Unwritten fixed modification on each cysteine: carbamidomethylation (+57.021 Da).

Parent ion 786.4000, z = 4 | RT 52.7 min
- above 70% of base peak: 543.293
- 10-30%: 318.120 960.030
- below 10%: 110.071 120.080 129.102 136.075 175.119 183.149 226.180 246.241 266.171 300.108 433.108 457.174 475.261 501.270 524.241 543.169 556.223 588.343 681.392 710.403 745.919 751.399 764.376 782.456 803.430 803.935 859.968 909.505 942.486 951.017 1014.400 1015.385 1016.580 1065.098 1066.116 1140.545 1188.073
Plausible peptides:
1. TDGLHNM(ox)GGDPITVIDEIRDLLYIGKDR, fairly confident, 90%
Modifications: oxidation on M7
Elemental formula: C135H220N38O46S
Theoretical neutral mass: 3141.5765 Da
Error: -1.8 ppm
Bond coverage: 13 of 27
Source protein: Complement factor B (CFB, P00751)
Position in protein: 388-415
Neutral mass: 3141.571 Da
Matched peaks: 960.030 [y16 2+]; 1014.400 [b10]; 859.968 [y14 2+]; 909.505 [y15 2+]; 136.075 [immonium Y]; 175.119 [y1]; 803.935 [y13 2+ iso1]; 1065.098 [y18 2+]; 803.430 [y13 2+]; 475.261 [y4]; 951.017 [y16-H2O 2+]; 556.223 [b11 2+]; 1016.580 [y17 2+]; 710.403 [y18 3+]; 751.399 [y6]; 745.919 [y12 2+]; 524.241 [b5]; 1188.073 [b22-NH3 2+]; 588.343 [y5]; 110.071 [immonium H]; 681.392 [y11 2+]

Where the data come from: Species: Homo sapiens. Sample details: material: urine; clinical group: healthy; extract: protein fraction (ultrafiltration retentate, digested); fraction: fraction 7-9; method: LC-MS/MS, Q Exactive. MS2 fragmentation method: HCD.